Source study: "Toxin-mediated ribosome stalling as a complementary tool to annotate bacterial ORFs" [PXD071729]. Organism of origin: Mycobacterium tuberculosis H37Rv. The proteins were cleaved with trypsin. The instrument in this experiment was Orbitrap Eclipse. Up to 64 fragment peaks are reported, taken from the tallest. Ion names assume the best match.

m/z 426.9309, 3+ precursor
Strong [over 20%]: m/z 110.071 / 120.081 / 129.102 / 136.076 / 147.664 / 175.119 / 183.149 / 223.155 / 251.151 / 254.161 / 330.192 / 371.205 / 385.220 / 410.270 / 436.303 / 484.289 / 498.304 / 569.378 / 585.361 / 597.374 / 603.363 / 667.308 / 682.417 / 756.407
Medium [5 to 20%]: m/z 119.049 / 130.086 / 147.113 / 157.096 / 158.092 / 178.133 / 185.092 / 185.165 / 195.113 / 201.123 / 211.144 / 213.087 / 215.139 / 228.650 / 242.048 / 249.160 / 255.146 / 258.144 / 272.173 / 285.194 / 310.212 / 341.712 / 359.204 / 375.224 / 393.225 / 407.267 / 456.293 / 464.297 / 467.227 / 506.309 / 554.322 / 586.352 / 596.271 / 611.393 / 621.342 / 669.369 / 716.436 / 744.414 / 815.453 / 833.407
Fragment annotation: 147.113 y1 +K | 375.224 y3 +VE | 585.361 y5 +PI | 682.417 y6 +P | 341.712 y6 2+ | 371.205 b3 +VRD | 484.289 b4 +L | 597.374 b5 +L | 129.102 y1-H2O | 130.086 y1-NH3 | 258.144 y2-H2O | 120.081 b2-NH3 2+ | 456.293 a4 | 569.378 a5 | 310.212 internal PIV | 385.220 internal RDL | 407.267 internal PPIV | 498.304 internal RDLL
Candidate peptides: {"VRDLLPPIVEK": "99%"}
Formula: C59H103N15O16 | Monoisotopic mass: 1277.7707 Da | Precursor mass error: +0.1 ppm | Share of listed intensity explained: 33% | Backbone bonds with an ion: 6 of 10 | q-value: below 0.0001 | Protein's organism: Mycobacterium tuberculosis | Observed mass: 1277.771 Da